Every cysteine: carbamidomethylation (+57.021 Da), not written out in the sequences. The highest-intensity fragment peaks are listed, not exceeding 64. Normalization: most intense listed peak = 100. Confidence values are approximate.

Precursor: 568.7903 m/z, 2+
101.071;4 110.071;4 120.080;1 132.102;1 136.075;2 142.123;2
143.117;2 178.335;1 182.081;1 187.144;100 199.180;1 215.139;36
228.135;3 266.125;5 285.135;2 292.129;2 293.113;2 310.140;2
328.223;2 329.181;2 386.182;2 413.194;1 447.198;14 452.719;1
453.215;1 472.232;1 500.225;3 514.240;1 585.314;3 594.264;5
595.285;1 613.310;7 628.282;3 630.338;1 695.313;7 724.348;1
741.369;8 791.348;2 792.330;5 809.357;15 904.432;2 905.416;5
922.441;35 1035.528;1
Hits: {"TIINTFHQY": "99%"}
Mods: none
Elemental formula: C53H77N13O15
Calculated mass: 1135.5662 Da
Error: -0.1 ppm
Bond coverage: 8 of 8
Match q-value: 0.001
Protein: Protein S100-A9 (S100A9, P06702)
Observed mass: 1135.566 Da
Residues whose order the peaks leave open: none
Marked peaks: 101.07 is imm(Q); 110.07 is imm(H); 120.08 is imm(F); 136.08 is imm(Y); 182.08 is y1; 187.14 is a2; 215.14 is b2; 228.14 is internal-IN; 266.13 is internal-HQ; 285.14 is internal-FH; 292.13 is y2-H2O; 293.11 is y2-NH3; 310.14 is y2; 328.22 is b3; 329.18 is internal-INT; 386.18 is internal-TFH; 413.19 is internal-FHQ; 447.20 is y3; 452.72 is y7-H2O++; 453.22 is y7-NH3++; 500.23 is internal-NTFH; 514.24 is internal-TFHQ; 594.26 is y4; 695.31 is y5; 791.35 is y6-H2O; 792.33 is y6-NH3; 809.36 is y6; 904.43 is y7-H2O; 905.42 is y7-NH3; 922.44 is y7; 1035.53 is y8

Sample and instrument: Sample origin: Homo sapiens. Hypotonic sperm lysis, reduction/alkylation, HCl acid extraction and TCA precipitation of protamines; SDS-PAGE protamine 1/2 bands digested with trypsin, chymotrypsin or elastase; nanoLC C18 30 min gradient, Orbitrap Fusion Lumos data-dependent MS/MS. Conditions of this sample: material: sperm; extract: acid-extracted protamines, gel bands of protamine 1 and 2. Proteolysis was carried out with chymotrypsin. MS instrument: Orbitrap Fusion Lumos.